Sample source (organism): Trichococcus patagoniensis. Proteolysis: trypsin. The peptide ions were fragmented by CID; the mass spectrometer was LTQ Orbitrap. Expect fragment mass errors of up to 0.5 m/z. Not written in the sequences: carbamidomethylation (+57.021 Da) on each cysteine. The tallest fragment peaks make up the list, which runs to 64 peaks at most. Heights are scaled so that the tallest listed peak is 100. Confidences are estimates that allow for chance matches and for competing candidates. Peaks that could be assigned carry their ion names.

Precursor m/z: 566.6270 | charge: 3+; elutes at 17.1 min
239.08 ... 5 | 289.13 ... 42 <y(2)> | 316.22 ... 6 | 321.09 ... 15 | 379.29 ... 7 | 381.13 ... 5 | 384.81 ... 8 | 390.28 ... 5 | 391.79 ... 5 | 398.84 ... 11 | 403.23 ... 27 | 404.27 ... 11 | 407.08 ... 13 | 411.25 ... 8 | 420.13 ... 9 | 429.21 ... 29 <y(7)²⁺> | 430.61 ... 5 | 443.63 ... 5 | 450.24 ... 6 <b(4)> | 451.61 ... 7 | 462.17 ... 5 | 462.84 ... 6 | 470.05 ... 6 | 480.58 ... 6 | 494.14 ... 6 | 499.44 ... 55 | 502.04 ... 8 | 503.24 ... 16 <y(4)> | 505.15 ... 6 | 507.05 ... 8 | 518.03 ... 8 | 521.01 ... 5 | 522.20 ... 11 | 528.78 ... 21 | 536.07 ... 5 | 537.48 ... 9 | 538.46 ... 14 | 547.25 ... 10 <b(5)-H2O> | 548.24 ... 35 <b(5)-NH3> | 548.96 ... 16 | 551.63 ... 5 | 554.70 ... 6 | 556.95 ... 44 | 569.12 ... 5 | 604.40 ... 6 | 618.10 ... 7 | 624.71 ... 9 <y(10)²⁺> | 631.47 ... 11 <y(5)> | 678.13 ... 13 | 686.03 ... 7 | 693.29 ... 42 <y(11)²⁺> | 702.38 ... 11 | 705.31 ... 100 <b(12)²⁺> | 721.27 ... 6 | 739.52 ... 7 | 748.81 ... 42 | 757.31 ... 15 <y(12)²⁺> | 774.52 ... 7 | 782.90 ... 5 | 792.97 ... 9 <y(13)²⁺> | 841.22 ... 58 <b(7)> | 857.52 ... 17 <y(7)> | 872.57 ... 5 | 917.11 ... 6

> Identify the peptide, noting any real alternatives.
LAQHDLYPEKVDNR
Confidence: 0.99

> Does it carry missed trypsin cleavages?
The chain stayed uncut after K10, which makes 1.

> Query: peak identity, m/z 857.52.
That's y(7) at m/z 857.52, in other words the last 7 residues (PEKVDNR), charge 1+.

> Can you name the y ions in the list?
y2, y4, y5, y7, y10, y11, y12 and y13.